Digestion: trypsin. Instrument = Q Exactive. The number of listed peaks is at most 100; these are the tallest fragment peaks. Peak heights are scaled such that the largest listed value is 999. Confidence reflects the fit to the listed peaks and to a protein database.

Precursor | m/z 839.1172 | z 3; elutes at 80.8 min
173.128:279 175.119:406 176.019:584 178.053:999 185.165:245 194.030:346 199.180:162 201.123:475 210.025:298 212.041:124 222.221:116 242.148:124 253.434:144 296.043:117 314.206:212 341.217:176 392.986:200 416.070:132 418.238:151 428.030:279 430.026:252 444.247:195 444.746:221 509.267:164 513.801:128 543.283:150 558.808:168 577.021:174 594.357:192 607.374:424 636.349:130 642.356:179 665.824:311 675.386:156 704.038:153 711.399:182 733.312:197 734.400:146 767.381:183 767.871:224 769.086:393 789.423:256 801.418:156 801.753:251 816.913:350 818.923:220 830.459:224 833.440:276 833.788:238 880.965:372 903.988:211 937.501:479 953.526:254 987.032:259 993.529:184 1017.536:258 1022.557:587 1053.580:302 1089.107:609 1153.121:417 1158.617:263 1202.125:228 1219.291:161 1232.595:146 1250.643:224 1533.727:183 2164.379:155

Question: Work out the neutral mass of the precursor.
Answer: Computed: 2514.330 Da. Method: (m/z − 1.00728) × 3.

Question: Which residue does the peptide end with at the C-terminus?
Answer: That is arginine (R).

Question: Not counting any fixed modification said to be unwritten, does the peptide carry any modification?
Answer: None to report.

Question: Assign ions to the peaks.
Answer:
1022.557	y19²⁺
937.501	y17²⁺
201.123	b2
175.119	y1
880.965	y16²⁺
816.913	y15²⁺
173.128	a2
833.440	precursor-NH3³⁺
987.032	y18²⁺
1017.536	y8
789.423	y6
801.753	y23³⁺ iso1
444.746	y7²⁺
767.381	y14²⁺
1533.727	y14
642.356	b7
558.808	y9²⁺
509.267	y8²⁺
801.418	y23³⁺
675.386	y5
418.238	y3
543.283	b6

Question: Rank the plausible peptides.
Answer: LSDGVAVLKVGGTSDVEVNEKKDR
Certainty: almost certain, 99%